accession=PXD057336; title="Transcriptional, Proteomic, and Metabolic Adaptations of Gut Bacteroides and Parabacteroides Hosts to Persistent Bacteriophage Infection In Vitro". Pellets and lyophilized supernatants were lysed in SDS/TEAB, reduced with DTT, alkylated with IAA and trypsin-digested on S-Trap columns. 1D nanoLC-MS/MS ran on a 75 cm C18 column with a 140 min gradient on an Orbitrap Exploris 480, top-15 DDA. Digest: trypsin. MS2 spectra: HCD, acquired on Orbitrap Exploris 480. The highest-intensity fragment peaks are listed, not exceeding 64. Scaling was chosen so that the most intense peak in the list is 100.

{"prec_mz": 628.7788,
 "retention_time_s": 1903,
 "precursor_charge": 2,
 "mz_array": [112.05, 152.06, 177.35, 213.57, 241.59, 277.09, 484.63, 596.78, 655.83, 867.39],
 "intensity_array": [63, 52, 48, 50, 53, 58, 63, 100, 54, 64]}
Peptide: M[Oxidation]EIDDTM[Oxidation]GKGK
Match confidence: weak
Not ruled out: nothing close
Observed mass: 1255.543 Da
Assignments: 277.09 is b2; 596.78 is precursor-CH4SO²⁺; 867.39 is y8